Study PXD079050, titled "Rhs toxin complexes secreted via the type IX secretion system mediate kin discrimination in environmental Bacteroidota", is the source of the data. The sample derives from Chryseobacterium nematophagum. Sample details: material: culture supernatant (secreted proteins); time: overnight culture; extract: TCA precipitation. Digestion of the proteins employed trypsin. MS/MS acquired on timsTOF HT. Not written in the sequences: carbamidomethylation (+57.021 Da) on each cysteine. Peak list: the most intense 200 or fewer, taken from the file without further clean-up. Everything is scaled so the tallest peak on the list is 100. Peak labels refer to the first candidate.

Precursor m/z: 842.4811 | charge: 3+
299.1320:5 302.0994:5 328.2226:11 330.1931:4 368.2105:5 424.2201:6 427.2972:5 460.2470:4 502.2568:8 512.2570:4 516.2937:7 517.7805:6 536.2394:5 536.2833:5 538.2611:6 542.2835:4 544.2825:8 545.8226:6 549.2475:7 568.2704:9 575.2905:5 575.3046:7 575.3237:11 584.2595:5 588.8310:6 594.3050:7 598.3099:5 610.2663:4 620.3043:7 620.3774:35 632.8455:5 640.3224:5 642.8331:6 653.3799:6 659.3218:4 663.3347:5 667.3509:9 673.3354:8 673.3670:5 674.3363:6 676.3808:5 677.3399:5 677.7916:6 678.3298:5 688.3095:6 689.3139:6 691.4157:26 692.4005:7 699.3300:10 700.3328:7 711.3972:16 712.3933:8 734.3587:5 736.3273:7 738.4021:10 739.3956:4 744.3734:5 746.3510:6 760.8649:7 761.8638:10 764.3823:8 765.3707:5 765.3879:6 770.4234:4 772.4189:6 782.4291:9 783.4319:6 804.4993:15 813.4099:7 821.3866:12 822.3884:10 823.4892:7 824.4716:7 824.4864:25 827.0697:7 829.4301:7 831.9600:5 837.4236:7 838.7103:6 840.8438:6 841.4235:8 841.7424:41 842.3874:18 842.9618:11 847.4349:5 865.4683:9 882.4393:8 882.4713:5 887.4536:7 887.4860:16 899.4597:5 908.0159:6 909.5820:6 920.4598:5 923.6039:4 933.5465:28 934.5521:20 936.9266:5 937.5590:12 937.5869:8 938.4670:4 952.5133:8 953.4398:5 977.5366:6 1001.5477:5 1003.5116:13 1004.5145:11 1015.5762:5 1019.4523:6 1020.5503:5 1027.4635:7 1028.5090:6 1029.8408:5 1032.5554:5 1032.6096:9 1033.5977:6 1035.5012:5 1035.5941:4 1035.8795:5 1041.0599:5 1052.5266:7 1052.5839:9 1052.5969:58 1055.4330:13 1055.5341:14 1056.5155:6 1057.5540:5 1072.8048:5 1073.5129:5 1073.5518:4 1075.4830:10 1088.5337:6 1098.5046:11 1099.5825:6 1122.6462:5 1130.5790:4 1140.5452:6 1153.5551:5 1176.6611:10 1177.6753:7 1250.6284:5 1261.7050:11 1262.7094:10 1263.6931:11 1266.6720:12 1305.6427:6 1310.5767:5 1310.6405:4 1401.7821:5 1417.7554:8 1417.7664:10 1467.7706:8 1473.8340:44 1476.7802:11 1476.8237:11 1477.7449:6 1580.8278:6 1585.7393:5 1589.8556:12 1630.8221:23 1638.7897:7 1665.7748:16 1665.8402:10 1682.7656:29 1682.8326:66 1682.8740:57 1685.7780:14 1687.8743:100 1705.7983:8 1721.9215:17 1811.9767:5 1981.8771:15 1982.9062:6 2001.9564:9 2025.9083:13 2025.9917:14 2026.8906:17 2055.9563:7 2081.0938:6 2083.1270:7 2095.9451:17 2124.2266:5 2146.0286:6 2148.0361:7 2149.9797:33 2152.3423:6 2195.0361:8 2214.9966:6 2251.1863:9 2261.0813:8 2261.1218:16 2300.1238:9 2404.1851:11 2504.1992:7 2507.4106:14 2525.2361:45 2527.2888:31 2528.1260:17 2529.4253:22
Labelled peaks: 1052.5969 [b9] | 1473.8340 [y14] | 620.3774 [y5] | 933.5465 [y8] | 691.4157 [y6] | 824.4864 [b7] | 934.5521 [y8 isotope] | 1721.9215 [b16] | 711.3972 [b6] | 804.4993 [y7] | 937.5590 [b8] | 1476.7802 [b14-NH3] | 1263.6931 [y12] | 575.3237 [b10²⁺] | 1176.6611 [y11] | 738.4021 [b14-H2O²⁺] | 2251.1863 [b21] | 1052.5839 [b20²⁺] | 1032.6096 [y9] | 908.0159 [y17²⁺] | 588.8310 [y11²⁺] | 2124.2266 [y20] | 1015.5762 [y9-NH3] | 598.3099 [b5]
What it could be:
1. MNRPVIIIDPLSSGVELAPTFKK: almost certain
Modifications: none
Formula: C115H193N29O32S
Error: +5.0 ppm
Bonds covered: 16 of 22
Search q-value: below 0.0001
Measured neutral mass: 2524.421 Da
Order taken from the database: M1-R3, P4-V5, S13-G14, P19-T20
Likely co-fragmented peptide: DLTFNNIVNLNYNK, 2+, precursor 841.43. Ions: 424.2201 [y3] | 538.2611 [y4] | 765.3879 [y6] | 977.5366 [y8]